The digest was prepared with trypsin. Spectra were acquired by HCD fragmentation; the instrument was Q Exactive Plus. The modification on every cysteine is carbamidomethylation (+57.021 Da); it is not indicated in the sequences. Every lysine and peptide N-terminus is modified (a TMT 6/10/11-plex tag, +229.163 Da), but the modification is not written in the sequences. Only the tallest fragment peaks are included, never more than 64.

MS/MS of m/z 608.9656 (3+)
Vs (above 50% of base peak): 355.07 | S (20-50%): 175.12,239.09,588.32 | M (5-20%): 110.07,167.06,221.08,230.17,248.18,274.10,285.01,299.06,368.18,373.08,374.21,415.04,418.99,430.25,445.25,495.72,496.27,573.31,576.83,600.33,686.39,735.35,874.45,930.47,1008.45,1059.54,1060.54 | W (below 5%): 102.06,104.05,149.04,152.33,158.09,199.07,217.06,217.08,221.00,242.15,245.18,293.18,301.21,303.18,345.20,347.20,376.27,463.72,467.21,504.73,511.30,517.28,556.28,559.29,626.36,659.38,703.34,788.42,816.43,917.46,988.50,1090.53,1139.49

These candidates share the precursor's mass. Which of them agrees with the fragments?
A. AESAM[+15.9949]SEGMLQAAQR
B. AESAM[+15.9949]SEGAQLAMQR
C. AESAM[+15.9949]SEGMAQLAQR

A - AESAM[+15.9949]SEGMLQAAQR.

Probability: 0.99
Assigned peaks:
- 102.06: immonium E
- 104.05: immonium M
- 158.09: y1-NH3
- 175.12: y1
- 230.17: whole tag
- 274.10: int. SEG
- 301.21: b1
- 303.18: y2
- 374.21: y3
- 430.25: b2
- 445.25: y4
- 517.28: b3
- 556.28: y5-NH3
- 573.31: y5
- 588.32: b4
- 686.39: y6
- 735.35: b5
- 874.45: y8
- 1008.45: b8
- 1090.53: y10
- 1139.49: b9